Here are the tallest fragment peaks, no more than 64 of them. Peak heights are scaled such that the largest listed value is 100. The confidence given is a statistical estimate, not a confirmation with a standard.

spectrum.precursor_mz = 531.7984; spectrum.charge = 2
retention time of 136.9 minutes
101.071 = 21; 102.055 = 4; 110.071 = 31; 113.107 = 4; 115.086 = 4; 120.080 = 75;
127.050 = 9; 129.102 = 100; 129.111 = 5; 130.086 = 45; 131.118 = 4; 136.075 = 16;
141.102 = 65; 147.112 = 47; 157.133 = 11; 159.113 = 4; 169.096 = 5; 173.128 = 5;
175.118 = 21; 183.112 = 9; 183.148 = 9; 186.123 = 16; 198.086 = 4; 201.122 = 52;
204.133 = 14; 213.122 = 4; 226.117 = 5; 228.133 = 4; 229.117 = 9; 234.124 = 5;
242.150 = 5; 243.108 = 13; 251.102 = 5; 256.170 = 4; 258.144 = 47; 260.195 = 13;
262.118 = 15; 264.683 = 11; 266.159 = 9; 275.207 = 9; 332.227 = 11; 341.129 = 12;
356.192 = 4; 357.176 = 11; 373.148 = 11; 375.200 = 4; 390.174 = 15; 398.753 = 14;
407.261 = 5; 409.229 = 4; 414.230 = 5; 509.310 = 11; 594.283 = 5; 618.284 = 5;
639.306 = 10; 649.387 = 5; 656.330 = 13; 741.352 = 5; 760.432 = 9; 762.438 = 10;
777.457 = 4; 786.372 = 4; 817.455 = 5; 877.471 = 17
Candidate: (cam)-KDLQNFLK (likely) / K(cam)DLQNFLK (unlikely)
The peaks do not settle the modification site.
Source protein: Protein S100-A9 (S100A9, P06702)
Neutral mass: 1061.582 Da
Assigned peaks for the first candidate: 147.112 -> y1 +K, 260.195 -> y2 +L, 407.261 -> y3 +F, 762.438 -> y6 +LQN, 877.471 -> y7 +D, 186.123 -> b1 +(cam)-K, 414.230 -> b3 +DL, 656.330 -> b5 +QN, 129.102 -> y1-H2O, 130.086 -> y1-NH3, 639.306 -> b5-NH3, 786.372 -> b6-NH3, 356.192 -> internal LQN, 357.176 -> internal DLQ, 375.200 -> internal NFL, 390.174 -> internal QNF, 101.071 -> imm(Q), 120.080 -> imm(F)

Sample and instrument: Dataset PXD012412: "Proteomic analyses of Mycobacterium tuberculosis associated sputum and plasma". Species in the dataset: Mycobacterium tuberculosis and Homo sapiens. Conditions of this sample: extract: FASP tryptic digest. Digestion was done with trypsin. Peptides were fragmented with HCD and the spectra were recorded on Q Exactive.